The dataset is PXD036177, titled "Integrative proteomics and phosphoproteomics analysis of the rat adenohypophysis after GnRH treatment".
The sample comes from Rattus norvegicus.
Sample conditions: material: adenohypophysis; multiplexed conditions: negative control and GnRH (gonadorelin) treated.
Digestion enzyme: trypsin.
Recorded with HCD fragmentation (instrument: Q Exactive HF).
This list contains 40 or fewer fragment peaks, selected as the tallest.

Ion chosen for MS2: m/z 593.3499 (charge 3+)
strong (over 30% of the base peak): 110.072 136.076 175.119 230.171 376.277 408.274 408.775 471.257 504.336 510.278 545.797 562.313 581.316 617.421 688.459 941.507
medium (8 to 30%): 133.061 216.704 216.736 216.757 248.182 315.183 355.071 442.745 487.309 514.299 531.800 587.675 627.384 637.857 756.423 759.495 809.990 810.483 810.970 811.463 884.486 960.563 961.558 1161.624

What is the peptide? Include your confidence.
[TMT6plex]-RNEIYNAAIQK[TMT6plex]
Estimated confidence: confident, 99%

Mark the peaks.
136.08 [imm(Y)], 230.17 [cleaved tag], 315.18 [b3^2], 376.28 [y1], 487.31 [y2-17], 504.34 [y2], 510.28 [b6^2], 545.80 [b7^2], 581.32 [b8^2], 587.68 [precursor-17^3], 617.42 [y3], 637.86 [b9^2], 688.46 [y4], 759.50 [y5], 1161.62 [b8]

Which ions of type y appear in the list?
y1, y2, y3, y4 and y5.

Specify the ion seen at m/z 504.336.
m/z 504.336, ion y2, the last 2 residues (QK), charge 1+.

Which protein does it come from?
Protein arginine methyltransferase 9 (Prmt9, A0A8I6AMT6), residues 196 to 206; it is shared, with other genes numbering 1.

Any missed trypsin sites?
Total missed: 1 (after R1).